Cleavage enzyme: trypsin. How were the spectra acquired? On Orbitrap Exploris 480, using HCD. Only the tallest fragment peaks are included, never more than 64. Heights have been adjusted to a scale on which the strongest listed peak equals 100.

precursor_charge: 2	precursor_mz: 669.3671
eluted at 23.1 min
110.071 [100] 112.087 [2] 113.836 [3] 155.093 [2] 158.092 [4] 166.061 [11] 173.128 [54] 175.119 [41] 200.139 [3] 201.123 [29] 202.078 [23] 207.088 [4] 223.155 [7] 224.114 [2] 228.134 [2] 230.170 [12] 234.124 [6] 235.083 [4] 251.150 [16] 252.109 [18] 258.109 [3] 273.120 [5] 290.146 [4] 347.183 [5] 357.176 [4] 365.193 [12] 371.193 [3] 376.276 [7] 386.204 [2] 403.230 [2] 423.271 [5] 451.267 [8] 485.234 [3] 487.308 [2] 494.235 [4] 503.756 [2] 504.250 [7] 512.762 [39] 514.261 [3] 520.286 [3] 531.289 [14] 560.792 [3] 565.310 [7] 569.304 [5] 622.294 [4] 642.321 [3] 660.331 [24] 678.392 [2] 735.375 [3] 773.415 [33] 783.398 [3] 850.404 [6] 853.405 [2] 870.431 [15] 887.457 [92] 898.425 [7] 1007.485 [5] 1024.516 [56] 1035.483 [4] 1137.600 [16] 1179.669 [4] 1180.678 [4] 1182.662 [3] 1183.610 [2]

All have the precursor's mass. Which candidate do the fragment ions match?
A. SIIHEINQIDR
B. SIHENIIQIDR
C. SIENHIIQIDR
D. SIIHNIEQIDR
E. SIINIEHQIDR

Choice D (SIIHNIEQIDR).

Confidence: 90%
Annotated peaks: 110.071 Imm-H, 887.457 y7, 1024.516 y8, 173.128 a2, 175.119 y1, 512.762 y8^2, 773.415 y6, 201.123 b2, 660.331 y5, 252.109 HN internal, 1137.600 y9, 251.150 IH internal, 870.431 y7-NH3, 531.289 y4, 365.193 IHN internal, 451.267 b4, 504.250 y8-NH3^2, 223.155 IH-CO internal, 565.310 b5, 1007.485 y8-NH3, 423.271 a4, 569.304 y9^2, 273.120 y2-NH3, 494.235 HNIE internal, 357.176 NIE internal, 290.146 y2, 158.092 y1-NH3, 485.234 NIEQ internal, 258.109 EQ internal, 200.139 NI-CO internal, 514.261 y4-NH3, 371.193 IEQ internal, 642.321 y5-H2O, 560.792 y9-NH3^2, 503.756 y8-H2O^2, 403.230 y3, 112.087 Imm-R-NH3, 228.134 NI internal, 678.392 b6, 224.114 HN-CO internal, 386.204 y3-NH3